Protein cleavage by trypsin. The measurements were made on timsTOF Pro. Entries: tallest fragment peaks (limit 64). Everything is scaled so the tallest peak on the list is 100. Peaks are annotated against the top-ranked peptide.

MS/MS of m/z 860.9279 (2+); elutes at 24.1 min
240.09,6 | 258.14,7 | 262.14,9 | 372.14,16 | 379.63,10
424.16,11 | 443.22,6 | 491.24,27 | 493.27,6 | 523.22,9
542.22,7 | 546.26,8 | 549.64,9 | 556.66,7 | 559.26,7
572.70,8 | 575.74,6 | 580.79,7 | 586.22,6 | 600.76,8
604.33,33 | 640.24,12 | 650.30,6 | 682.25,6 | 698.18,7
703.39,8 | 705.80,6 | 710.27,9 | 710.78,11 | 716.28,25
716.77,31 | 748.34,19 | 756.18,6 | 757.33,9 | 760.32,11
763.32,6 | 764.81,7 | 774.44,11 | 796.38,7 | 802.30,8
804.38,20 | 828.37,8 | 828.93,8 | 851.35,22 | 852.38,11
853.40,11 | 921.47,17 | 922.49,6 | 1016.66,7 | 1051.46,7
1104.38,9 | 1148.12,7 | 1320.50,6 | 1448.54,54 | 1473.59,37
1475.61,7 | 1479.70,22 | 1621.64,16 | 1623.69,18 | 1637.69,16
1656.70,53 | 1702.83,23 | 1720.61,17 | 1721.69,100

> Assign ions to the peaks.
y4+ 491.24
y5+ +L 604.33
y6+ +V 703.39
y7+ +A 774.44
y8+ +M[+15.9949] 921.47
y13+ 1479.70
y14++ +Q 804.38
parent-CH4SO++ 828.93

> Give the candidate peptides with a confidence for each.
{"IQSSQQQM[+15.9949]AVLDQTK": "99%"}